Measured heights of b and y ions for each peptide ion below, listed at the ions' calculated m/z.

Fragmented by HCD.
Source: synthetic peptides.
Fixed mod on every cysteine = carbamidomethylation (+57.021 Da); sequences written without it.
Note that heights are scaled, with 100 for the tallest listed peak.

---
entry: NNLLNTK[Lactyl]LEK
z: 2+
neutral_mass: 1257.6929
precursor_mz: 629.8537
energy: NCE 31
mass: [147.113, 229.093, 276.155, 342.177, 389.239, 435.738, 455.261, 459.269, 589.356, 670.352, 690.403, 804.446, 870.468, 917.530, 983.552, 1030.614, 1144.657]
rel_int: [44, 100, 9, 46, 13, 1, 1, 2, 7, 3, 12, 59, 3, 60, 1, 28, 1]
assignment: ["y1", "b2", "y2", "b3", "y3", "b7(2+)", "b4", "y7(2+)", "y4", "b6", "y5", "y6", "b7", "y7", "b8", "y8", "y9"]

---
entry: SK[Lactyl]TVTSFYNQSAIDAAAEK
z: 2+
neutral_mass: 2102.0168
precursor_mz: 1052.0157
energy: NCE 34
mass: [147.113, 288.155, 347.193, 389.203, 418.230, 488.271, 489.267, 604.294, 717.378, 788.415, 875.447, 1003.505, 1117.548, 1280.612, 1427.680, 1514.712, 1615.760, 1714.828]
rel_int: [34, 85, 18, 100, 28, 16, 49, 58, 25, 17, 29, 33, 38, 51, 29, 26, 38, 15]
assignment: ["y1", "b2", "y3", "b3", "y4", "b4", "y5", "y6", "y7", "y8", "y9", "y10", "y11", "y12", "y13", "y14", "y15", "y16"]

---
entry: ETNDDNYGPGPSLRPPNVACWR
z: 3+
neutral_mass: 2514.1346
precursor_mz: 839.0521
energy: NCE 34
mass: [175.119, 231.098, 345.140, 361.198, 451.719, 500.245, 521.229, 575.194, 578.296, 592.266, 634.838, 678.354, 689.237, 691.334, 726.880, 755.391, 803.917, 832.428, 852.301, 902.430, 913.960, 970.981, 999.483, 1028.495, 1077.979, 1086.008, 1143.029]
rel_int: [10, 4, 1, 2, 1, 4, 1, 2, 7, 2, 4, 2, 1, 2, 18, 13, 70, 100, 1, 4, 31, 17, 28, 11, 2, 8, 7]
assignment: ["y1", "b2", "b3", "y2", "y7(2+)", "y8(2+)", "y3", "b5", "y9(2+)", "y4", "y10(2+)", "y11(2+)", "b6", "y5", "y12(2+)", "y13(2+)", "y14(2+)", "y15(2+)", "b7", "y7", "y16(2+)", "y17(2+)", "y8", "y18(2+)", "b20(2+)", "y19(2+)", "y20(2+)"]

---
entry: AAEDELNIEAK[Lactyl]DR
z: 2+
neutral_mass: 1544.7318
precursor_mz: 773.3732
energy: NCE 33
mass: [143.081, 175.119, 272.124, 290.146, 387.151, 490.262, 516.194, 561.299, 629.278, 690.342, 803.426, 917.469, 1030.553, 1159.595, 1274.622]
rel_int: [23, 73, 10, 14, 17, 19, 14, 46, 6, 71, 62, 100, 51, 20, 32]
assignment: ["b2", "y1", "b3", "y2", "b4", "y3", "b5", "y4", "b6", "y5", "y6", "y7", "y8", "y9", "y10"]

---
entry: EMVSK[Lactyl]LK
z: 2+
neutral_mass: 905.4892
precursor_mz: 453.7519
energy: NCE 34
mass: [147.113, 260.197, 261.090, 323.710, 324.157, 460.313, 547.345, 646.413, 777.454]
rel_int: [13, 28, 7, 2, 2, 21, 100, 52, 3]
assignment: ["y1", "y2", "b2", "y5(2+)", "b5(2+)", "y3", "y4", "y5", "y6"]

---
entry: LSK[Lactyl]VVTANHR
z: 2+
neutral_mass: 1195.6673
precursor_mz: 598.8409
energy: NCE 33
mass: [175.119, 201.123, 300.192, 312.178, 401.239, 426.221, 497.258, 498.783, 500.308, 542.299, 598.306, 697.374, 796.442, 996.559, 1022.563, 1083.591]
rel_int: [15, 5, 7, 10, 21, 7, 13, 9, 10, 15, 63, 100, 67, 14, 2, 7]
assignment: ["y1", "b2", "b5(2+)", "y2", "b3", "y3", "y4", "y8(2+)", "b4", "y9(2+)", "y5", "y6", "y7", "y8", "b9", "y9"]

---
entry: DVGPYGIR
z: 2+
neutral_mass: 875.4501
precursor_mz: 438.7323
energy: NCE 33
mass: [175.119, 215.103, 272.124, 288.203, 303.174, 331.685, 345.224, 508.288, 605.341, 662.362]
rel_int: [38, 12, 2, 4, 18, 3, 16, 33, 17, 100]
assignment: ["y1", "b2", "b3", "y2", "y5(2+)", "y6(2+)", "y3", "y4", "y5", "y6"]

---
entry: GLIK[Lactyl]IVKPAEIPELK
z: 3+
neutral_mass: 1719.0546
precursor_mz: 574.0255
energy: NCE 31
mass: [147.113, 171.113, 243.650, 260.197, 284.197, 300.192, 348.736, 412.784, 448.758, 484.313, 486.292, 512.805, 597.397, 599.376, 618.882, 696.465, 718.940, 728.419, 775.482, 787.482, 799.456, 824.560, 896.509, 1024.604, 1121.693, 1123.672, 1236.756]
rel_int: [71, 77, 1, 73, 39, 19, 2, 4, 42, 21, 100, 52, 17, 15, 16, 9, 67, 6, 65, 1, 14, 3, 89, 13, 2, 19, 7]
assignment: ["y1", "b2", "y4(2+)", "y2", "b3", "y5(2+)", "b6(2+)", "b7(2+)", "y8(2+)", "b4", "y4", "y9(2+)", "b5", "y5", "y11(2+)", "b6", "y12(2+)", "y6", "y13(2+)", "b14(2+)", "y7", "b7", "y8", "y9", "b10", "y10", "y11"]

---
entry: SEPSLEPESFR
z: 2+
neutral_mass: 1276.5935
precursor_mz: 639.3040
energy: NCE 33
mass: [175.119, 217.082, 314.135, 318.161, 322.187, 409.219, 531.267, 538.262, 635.315, 764.357, 877.441, 964.473, 1061.526]
rel_int: [15, 15, 2, 2, 4, 7, 31, 5, 100, 37, 39, 50, 47]
assignment: ["y1", "b2", "b3", "y5(2+)", "y2", "y3", "y9(2+)", "y4", "y5", "y6", "y7", "y8", "y9"]

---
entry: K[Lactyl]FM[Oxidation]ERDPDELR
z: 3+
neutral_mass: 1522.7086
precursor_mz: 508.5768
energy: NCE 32
mass: [175.119, 288.203, 315.166, 348.192, 417.246, 448.203, 450.730, 515.252, 532.273, 554.242, 588.769, 618.764, 629.325, 662.304, 744.352, 895.398, 992.451]
rel_int: [94, 53, 9, 15, 37, 18, 11, 26, 12, 6, 63, 8, 48, 100, 4, 5, 1]
assignment: ["y1", "y2", "y5(2+)", "b2", "y3", "b6(2+)", "y7(2+)", "y8(2+)", "y4", "b8(2+)", "y9(2+)", "b9(2+)", "y5", "y10(2+)", "y6", "b6", "b7"]

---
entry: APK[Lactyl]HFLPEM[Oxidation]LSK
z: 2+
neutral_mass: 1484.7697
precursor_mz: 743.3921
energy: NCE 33
mass: [147.113, 169.097, 234.145, 347.229, 369.213, 432.242, 494.264, 496.764, 506.272, 559.289, 570.281, 623.307, 653.341, 659.347, 707.874, 720.360, 766.425, 833.444, 980.512, 992.520, 1117.571, 1139.555, 1252.639, 1317.687, 1339.672]
rel_int: [28, 14, 50, 20, 100, 3, 16, 4, 30, 16, 9, 3, 32, 16, 22, 87, 72, 39, 44, 14, 44, 12, 6, 12, 3]
assignment: ["y1", "b2", "y2", "y3", "b3", "b7(2+)", "y4", "b8(2+)", "b4", "y9(2+)", "b9(2+)", "y5", "b5", "y10(2+)", "y11(2+)", "y6", "b6", "y7", "y8", "b8", "y9", "b9", "b10", "y10", "b11"]